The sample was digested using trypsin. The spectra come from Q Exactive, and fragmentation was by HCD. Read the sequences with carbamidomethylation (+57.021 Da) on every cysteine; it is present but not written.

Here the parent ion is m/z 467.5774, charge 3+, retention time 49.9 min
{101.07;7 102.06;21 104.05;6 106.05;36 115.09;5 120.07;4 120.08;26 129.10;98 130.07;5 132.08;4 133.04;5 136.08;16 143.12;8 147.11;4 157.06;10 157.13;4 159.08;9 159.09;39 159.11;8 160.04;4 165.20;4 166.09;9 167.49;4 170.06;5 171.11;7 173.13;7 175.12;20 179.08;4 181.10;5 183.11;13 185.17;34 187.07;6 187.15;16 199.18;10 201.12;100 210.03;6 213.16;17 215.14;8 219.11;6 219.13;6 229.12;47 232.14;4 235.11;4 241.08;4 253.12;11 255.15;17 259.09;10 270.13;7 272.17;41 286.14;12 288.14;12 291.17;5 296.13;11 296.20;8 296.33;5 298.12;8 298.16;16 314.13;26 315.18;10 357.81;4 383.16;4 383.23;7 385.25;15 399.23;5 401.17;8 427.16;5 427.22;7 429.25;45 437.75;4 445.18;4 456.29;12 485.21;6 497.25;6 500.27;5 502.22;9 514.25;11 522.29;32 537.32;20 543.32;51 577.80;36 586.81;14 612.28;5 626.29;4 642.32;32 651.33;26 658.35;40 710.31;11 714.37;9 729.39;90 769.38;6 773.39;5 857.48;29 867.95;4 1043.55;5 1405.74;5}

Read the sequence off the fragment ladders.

The uncharged mass of the precursor at m/z 467.5774 (3+) is 1399.710 Da.

y series, reading in from the C-terminus, initial value water plus a proton (19.018):
y1 175.12: +156.10 = R
y2 272.17: +97.05 = P
y3 385.25: +113.08 = L/I
y4 456.29: +71.04 = A
y5 543.32: +87.03 = S
y6 658.35: +115.03 = D
y7 729.39: +71.04 = A
y8 857.48: +128.09 = K
Intact peptide (MH+) less the final y ion: 543.24 = an unread stretch

Reading, N- to C-terminus: [gap 543.24]KADSALPR (unresolved stretches are given as masses). I and L are not distinguished.

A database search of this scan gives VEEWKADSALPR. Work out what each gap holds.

VEEW weighs 543.233, for the gap of 543.24.
The whole peptide comes to 1399.710 Da, against 1399.710 measured.

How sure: 99%
Peaks accounted for: y_1+ 175.12, y_2+ 272.17, y_3+ 385.25, y_4+ 456.29, y_5+ 543.32, y_6+ 658.35, y_7+ 729.39, y_8+ 857.48, y_8++ 429.25, y_9++ 522.29, y_10++ 586.81, y_11++ 651.33, b_2+ 229.12, y_2-NH3+ 255.15, y_10-H2O++ 577.80, y_11-H2O++ 642.32, a_2+ 201.12, int. AD 187.07, int. EE-H2O 241.08, int. EE 259.09, int. WK 315.18, int. EEW-H2O 427.16, int. EEW 445.18, immonium E 102.06, immonium W 159.09